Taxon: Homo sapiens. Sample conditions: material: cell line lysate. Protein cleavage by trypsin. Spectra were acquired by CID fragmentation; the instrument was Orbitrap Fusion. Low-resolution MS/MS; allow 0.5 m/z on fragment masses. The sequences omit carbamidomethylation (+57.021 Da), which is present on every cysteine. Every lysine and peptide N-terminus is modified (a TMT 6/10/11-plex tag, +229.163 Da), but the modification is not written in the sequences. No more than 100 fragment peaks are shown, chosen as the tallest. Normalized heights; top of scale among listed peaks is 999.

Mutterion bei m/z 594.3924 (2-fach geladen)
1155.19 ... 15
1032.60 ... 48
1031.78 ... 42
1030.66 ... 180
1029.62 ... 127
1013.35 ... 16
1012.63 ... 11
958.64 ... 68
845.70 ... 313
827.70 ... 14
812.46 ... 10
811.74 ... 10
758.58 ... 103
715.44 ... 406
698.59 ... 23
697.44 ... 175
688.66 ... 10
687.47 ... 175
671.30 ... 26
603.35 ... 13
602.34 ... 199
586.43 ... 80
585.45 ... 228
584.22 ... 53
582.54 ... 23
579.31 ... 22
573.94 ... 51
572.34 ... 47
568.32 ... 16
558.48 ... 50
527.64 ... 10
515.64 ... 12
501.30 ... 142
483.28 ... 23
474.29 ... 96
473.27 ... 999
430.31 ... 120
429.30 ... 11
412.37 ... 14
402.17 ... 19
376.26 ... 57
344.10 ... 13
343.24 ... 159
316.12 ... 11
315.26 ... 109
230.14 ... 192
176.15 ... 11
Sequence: ISATIPK (fairly confident) or LSATIPK (doubtful)
Mass alone cannot separate the I and L versions.
Mods: only the fixed ones
Elemental formula: C49[13C]8H100N10[15N]2O14
Theoretical neutral mass: 1186.7691 Da
Precursor mass error: +1.0 ppm
Share of listed intensity explained: 75%
Bonds covered: 6 of 6
Order not fixed by the main ion series: none
Ions assigned (top candidate): a(1) (315.26), b(1) (343.24), y(1) (376.26), b(2) (430.31), y(2) or a(3) (473.27), b(3)-H2O (483.28), b(3) (501.30), b(4)-H2O (584.22), parent-H2O++ (585.45), y(3) (586.43), b(4) (602.34), b(4) isotope (603.35), y(4) (687.47), y(4) isotope (688.66), b(5)-H2O (697.44), b(5)-H2O isotope (698.59), b(5) (715.44), y(5) (758.58), b(6) (812.46), y(6) (845.70)